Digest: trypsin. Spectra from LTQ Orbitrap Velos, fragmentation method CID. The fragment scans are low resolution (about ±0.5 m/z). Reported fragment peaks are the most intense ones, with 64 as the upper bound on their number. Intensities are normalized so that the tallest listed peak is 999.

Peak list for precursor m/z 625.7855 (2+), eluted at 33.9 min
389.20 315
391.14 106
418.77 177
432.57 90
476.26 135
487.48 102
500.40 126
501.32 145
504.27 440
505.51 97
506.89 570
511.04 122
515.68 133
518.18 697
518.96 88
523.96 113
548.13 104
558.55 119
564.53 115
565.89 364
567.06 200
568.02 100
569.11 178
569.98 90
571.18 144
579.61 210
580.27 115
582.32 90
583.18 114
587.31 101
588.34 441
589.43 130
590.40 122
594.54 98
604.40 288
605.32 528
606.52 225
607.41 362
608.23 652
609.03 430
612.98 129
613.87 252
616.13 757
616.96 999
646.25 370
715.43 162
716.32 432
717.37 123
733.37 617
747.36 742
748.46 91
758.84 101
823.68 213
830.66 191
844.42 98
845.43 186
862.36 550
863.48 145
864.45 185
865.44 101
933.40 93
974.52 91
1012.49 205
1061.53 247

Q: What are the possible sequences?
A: FENLTGAEAQNG, 99%

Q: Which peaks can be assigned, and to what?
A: 389.20 (y4), 518.18 (y5), 646.25 (y7), 747.36 (y8), 974.52 (y10), 391.14 (b3), 504.27 (b4), 605.32 (b5), 733.37 (b7), 862.36 (b8), 933.40 (b9), 1061.53 (b10), 587.31 (b5-H2O), 588.34 (b5-NH3), 715.43 (b7-H2O), 716.32 (b7-NH3), 844.42 (b8-H2O), 845.43 (b8-NH3), 476.26 (a4), 616.96 (parent-H2O^2), 589.43 (b5-NH3 isotope), 606.52 (b5 isotope), 717.37 (b7-NH3 isotope), 748.46 (y8 isotope), 863.48 (b8 isotope)

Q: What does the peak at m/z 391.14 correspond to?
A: Assignment for m/z 391.14: b3, i.e. the first 3 residues (FEN), charge 1+.

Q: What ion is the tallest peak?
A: m/z 616.96 is parent-H2O^2: the whole peptide after loss of water.